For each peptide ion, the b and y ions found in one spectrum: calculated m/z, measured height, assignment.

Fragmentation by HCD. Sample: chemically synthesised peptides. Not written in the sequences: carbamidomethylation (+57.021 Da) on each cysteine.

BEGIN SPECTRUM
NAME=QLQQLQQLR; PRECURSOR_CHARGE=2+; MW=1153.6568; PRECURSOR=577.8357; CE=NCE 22
175.119 -- 32 = y(1)
242.150 -- 35 = b(2)
288.203 -- 29 = y(2)
329.206 -- 1 = y(5) 2+
370.208 -- 29 = b(3)
393.235 -- 6 = y(6) 2+
416.262 -- 58 = y(3)
457.264 -- 33 = y(7) 2+
498.267 -- 8 = b(4)
513.806 -- 7 = y(8) 2+
544.320 -- 100 = y(4)
611.351 -- 11 = b(5)
657.404 -- 54 = y(5)
739.410 -- 5 = b(6)
785.463 -- 56 = y(6)
867.468 -- 2 = b(7)
913.521 -- 54 = y(7)
980.552 -- 3 = b(8)
1026.605 -- 3 = y(8)
END SPECTRUM

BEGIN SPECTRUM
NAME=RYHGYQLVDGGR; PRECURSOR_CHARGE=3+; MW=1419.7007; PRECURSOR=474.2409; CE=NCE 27
175.119 -- 4 = y(1)
229.119 -- 11 = b(3) 2+
232.140 -- 1 = y(2)
252.132 -- 5 = y(5) 2+
257.630 -- 8 = b(4) 2+
289.162 -- 27 = y(3)
320.172 -- 1 = b(2)
339.161 -- 14 = b(5) 2+
372.704 -- 1 = y(7) 2+
403.191 -- 100 = b(6) 2+
404.189 -- 69 = y(4)
457.231 -- 12 = b(3)
459.733 -- 28 = b(7) 2+
503.257 -- 61 = y(5)
509.267 -- 4 = b(8) 2+
514.252 -- 15 = b(4)
551.275 -- 2 = y(10) 2+
616.341 -- 32 = y(6)
623.802 -- 3 = b(11) 2+
677.315 -- 25 = b(5)
744.400 -- 9 = y(7)
805.374 -- 23 = b(6)
907.463 -- 1 = y(8)
918.458 -- 7 = b(7)
END SPECTRUM

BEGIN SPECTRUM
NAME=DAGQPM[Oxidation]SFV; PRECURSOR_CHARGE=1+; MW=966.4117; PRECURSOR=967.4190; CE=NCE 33
187.071 -- 16 = b(2)
244.093 -- 6 = b(3)
265.155 -- 5 = y(2)
352.187 -- 4 = y(3)
372.151 -- 8 = b(4)
469.204 -- 3 = b(5)
499.222 -- 8 = y(4)
596.275 -- 100 = y(5)
616.240 -- 2 = b(6)
850.340 -- 3 = b(8)
END SPECTRUM

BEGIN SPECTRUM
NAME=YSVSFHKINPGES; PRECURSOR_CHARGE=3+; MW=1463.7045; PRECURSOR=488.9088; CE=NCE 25
106.050 -- 40 = y(1)
235.092 -- 4 = y(2)
251.103 -- 26 = b(2)
292.114 -- 1 = y(3)
350.171 -- 1 = b(3)
361.169 -- 1 = b(6) 2+
372.698 -- 2 = y(7) 2+
389.167 -- 24 = y(4)
437.203 -- 2 = b(4)
441.227 -- 6 = y(8) 2+
481.758 -- 1 = b(8) 2+
503.210 -- 3 = y(5)
514.762 -- 6 = y(9) 2+
538.780 -- 7 = b(9) 2+
558.278 -- 23 = y(10) 2+
587.306 -- 1 = b(10) 2+
607.812 -- 60 = y(11) 2+
615.817 -- 18 = b(11) 2+
651.328 -- 100 = y(12) 2+
680.338 -- 40 = b(12) 2+
721.330 -- 1 = b(6)
744.389 -- 5 = y(7)
849.425 -- 1 = b(7)
881.448 -- 6 = y(8)
962.509 -- 1 = b(8)
1028.516 -- 1 = y(9)
1076.552 -- 2 = b(9)
1115.548 -- 2 = y(10)
END SPECTRUM

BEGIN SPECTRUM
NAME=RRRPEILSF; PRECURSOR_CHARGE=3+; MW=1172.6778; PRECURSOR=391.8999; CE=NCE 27
157.108 -- 1 = b(2) 2+
166.086 -- 100 = y(1)
235.159 -- 3 = b(3) 2+
253.118 -- 37 = y(2)
283.685 -- 1 = b(4) 2+
313.210 -- 1 = b(2)
348.207 -- 39 = b(5) 2+
366.202 -- 1 = y(3)
404.749 -- 47 = b(6) 2+
431.245 -- 1 = y(7) 2+
461.291 -- 86 = b(7) 2+
469.311 -- 2 = b(3)
479.286 -- 1 = y(4)
504.807 -- 47 = b(8) 2+
END SPECTRUM